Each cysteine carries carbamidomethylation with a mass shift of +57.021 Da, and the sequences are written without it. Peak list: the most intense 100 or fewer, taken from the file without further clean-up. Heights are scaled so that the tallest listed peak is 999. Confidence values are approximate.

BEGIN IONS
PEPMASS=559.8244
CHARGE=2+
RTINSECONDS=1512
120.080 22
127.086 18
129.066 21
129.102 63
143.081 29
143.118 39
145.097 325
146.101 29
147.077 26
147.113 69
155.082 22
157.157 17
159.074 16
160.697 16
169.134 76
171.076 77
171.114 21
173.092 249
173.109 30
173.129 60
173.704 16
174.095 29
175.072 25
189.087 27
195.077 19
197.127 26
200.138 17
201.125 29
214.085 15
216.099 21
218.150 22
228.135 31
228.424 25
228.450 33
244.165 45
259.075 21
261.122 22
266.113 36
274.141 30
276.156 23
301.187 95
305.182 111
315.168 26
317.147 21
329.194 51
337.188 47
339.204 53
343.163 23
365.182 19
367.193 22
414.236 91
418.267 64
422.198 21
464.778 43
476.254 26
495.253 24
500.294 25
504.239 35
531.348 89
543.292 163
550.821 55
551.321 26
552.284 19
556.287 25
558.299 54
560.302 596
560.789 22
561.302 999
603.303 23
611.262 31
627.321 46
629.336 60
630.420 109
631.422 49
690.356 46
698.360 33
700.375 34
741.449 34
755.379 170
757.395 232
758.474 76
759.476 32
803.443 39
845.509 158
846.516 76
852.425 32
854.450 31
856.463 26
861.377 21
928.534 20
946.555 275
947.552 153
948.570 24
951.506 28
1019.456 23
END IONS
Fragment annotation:
| m/z | ion |
|---|---|
| 147.113 | y1 +K |
| 218.150 | y2 +A |
| 305.182 | y3 +S |
| 418.267 | y4 +L |
| 531.348 | y5 +L |
| 630.420 | y6 +V |
| 758.474 | y7 +Q |
| 845.509 | y8 +S |
| 946.555 | y9 +T |
| 173.092 | b2 +TA |
| 274.141 | b3 +T |
| 129.102 | y1-18 |
| 200.138 | y2-18 |
| 201.125 | y2-17 |
| 741.449 | y7-17 |
| 464.778 | y9-18^2 |
| 500.294 | y10-18^2 |
| 155.082 | b2-18 |
| 343.163 | b4-18 |
| 145.097 | a2 |
| 550.821 | prec-18^2 |
| 171.076 | internal TS-18 |
| 189.087 | internal TS |
| 216.099 | internal SQ |
| 228.135 | internal QV |
| 315.168 | internal SQV |
| 317.147 | internal TSQ |
| 146.101 | a2 isotope |
| 551.321 | prec-18^2 isotope |
| 631.422 | y6 isotope |
| 759.476 | y7 isotope |
| 846.516 | y8 isotope |
| 947.552 | y9 isotope |
First choice: TATSQVLLSAK
Certainty: very strong
Competing matches: none
Modified residues: none; Monoisotopic mass: 1117.6343 Da; Backbone bonds with an ion: 9 of 10; Precursor neutral mass: 1117.634 Da; Specificity: one end was not made by the enzyme

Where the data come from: The sample was prepared from Rattus norvegicus. Experimental condition: material: decellularized polycaprolactone fiber reinforced biotube. Proteins were subjected to digestion with trypsin. MS/MS on Orbitrap Fusion, fragmentation by HCD.